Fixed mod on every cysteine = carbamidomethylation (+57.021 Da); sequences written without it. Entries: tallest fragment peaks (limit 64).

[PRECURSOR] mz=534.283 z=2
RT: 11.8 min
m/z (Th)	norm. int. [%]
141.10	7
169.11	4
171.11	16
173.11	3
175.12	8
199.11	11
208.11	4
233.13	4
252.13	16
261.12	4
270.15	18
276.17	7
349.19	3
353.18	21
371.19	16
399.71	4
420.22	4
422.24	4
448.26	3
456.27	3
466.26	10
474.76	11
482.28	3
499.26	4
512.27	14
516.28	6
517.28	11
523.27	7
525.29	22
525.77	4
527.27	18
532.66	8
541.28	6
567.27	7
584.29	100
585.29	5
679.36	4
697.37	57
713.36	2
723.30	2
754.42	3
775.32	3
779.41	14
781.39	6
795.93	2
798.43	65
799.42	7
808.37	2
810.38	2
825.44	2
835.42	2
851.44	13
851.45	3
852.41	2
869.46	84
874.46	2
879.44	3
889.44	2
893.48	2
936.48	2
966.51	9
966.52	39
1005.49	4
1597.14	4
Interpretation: TPATLGHNTR
P(correct): 99%
Could also be: none close
PTMs: none
Formula: C44H74N16O15
Calculated monoisotopic mass: 1066.5520 Da
Explained intensity: 68%
Backbone bonds with an ion: 8 of 9
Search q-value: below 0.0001
Peak assignments: 584.29 y(5), 869.46 y(8), 798.43 y(7), 697.37 y(6), 525.29 parent-18^2, 353.18 b(4)-18, 270.15 b(3), 527.27 y(4), 252.13 b(3)-18, 371.19 b(4), 474.76 y(9)-18^2, 199.11 b(2), 466.26 b(5)-18, 966.51 y(9), 175.12 y(1), 276.17 y(2), 567.27 y(5)-17, 781.39 y(7)-17, 679.36 y(6)-18, 399.71 y(7)^2, 525.77 parent-17^2, 349.19 y(6)^2, 851.45 y(8)-18

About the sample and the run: Sample species: Mus musculus. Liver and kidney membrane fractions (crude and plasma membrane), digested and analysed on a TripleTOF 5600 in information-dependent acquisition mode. For digestion, trypsin was used. Which instrument? TripleTOF 5600.